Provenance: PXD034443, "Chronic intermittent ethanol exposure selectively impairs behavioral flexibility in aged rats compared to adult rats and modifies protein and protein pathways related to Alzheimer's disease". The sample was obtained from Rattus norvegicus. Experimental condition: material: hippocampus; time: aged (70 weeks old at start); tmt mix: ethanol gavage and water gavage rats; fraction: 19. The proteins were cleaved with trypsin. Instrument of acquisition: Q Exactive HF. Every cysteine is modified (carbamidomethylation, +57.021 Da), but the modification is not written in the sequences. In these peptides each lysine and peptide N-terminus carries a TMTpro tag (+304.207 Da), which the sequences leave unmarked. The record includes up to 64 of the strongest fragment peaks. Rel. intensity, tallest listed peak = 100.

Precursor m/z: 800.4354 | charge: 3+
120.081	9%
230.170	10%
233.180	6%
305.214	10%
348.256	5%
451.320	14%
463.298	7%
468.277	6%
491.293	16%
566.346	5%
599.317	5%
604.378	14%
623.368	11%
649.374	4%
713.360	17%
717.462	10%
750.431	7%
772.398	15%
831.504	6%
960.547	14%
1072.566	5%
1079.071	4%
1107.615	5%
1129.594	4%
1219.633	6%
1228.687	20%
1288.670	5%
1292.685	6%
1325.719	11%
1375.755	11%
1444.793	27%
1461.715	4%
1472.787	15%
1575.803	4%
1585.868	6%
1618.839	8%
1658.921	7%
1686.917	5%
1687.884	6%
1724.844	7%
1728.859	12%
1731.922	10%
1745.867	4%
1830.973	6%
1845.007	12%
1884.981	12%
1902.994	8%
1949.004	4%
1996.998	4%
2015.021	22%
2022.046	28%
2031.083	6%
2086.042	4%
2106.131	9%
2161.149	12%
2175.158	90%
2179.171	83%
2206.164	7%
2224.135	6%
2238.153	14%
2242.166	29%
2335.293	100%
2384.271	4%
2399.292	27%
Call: unassigned
Observed mass: 2398.284 Da